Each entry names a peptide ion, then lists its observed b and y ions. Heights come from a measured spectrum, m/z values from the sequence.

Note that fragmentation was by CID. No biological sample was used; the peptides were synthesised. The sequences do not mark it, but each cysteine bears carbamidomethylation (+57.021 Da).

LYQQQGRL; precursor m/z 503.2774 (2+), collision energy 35
237.145	1	y4++
277.155	41	b2
288.203	7	y2
301.174	2	y5++
345.224	54	y3
365.204	59	y6++
405.213	24	b3
437.730	95	b7++
446.735	50	y7++
473.283	41	y4
533.272	13	b4
601.342	63	y5
661.330	15	b5
718.352	4	b6
729.400	100	y6
874.453	3	b7
892.464	6	y7

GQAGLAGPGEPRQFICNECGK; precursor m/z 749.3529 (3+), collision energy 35
257.124	1	b3
314.146	1	b4
364.165	3	y3
427.230	6	b5
498.267	11	b6
555.289	4	b7
683.847	3	b14++
704.827	19	y11++
709.363	1	b9
740.389	8	b15++
767.281	2	y6
769.348	5	y12++
820.404	2	b16++
838.405	5	b10
846.385	34	y14++
874.896	100	y15++
880.365	1	y7
910.414	84	y16++
941.947	9	b18++
966.956	10	y17++
995.467	28	y18++
1030.986	32	y19++
1050.473	1	b20++

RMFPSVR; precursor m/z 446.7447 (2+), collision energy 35
175.119	78	y1
229.640	2	y4++
266.639	2	b4++
274.187	7	y2
288.149	9	b2
303.174	2	y5++
310.155	2	b5++
359.689	2	b6++
361.219	2	y3
435.217	39	b3
458.272	33	y4
532.270	5	b4
605.341	54	y5
619.302	52	b5
718.370	100	b6
736.381	77	y6

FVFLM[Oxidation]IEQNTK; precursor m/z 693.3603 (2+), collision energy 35
247.144	12	b2
248.160	7	y2
310.156	2	y5++
362.203	15	y3
366.698	3	y6++
394.213	23	b3
440.216	8	y7++
490.262	27	y4
496.758	22	y8++
507.297	11	b4
570.292	100	y9++
619.305	51	y5
619.826	20	y10++
654.332	27	b5
732.389	53	y6
767.416	28	b6
879.424	70	y7
896.459	26	b7
992.508	36	y8
1024.517	16	b8
1138.560	14	b9
1139.577	51	y9
1238.645	5	y10
1239.608	16	b10

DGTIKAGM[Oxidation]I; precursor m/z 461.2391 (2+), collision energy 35
132.102	2	y1
173.056	6	b2
274.103	54	b3
279.137	6	y2
322.174	4	b7++
324.691	2	y6++
336.159	8	y3
375.215	32	y7++
387.187	61	b4
395.692	32	b8++
403.726	12	y8++
407.196	30	y4
515.282	13	b5
535.291	99	y5
586.320	9	b6
643.341	6	b7
648.375	100	y6
749.423	9	y7
790.376	47	b8

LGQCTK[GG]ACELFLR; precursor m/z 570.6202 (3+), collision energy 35
171.113	4	b2
175.119	9	y1
218.139	1	y3++
274.681	2	y4++
288.203	21	y2
299.171	16	b3
339.203	4	y5++
401.697	9	b6++
419.218	35	y6++
435.271	100	y3
437.216	11	b7++
454.737	38	y7++
459.202	16	b4
517.231	13	b8++
548.355	94	y4
560.250	19	b5
575.805	5	y8++
581.753	7	b9++
626.329	41	y9++
638.295	24	b10++
677.398	85	y5
706.345	71	y10++
711.829	10	b11++
768.371	6	b12++
770.374	21	y11++
798.885	54	y12++
802.388	23	b6
837.429	57	y6
873.425	24	b7
908.466	33	y7
1033.455	3	b8
1162.498	2	b9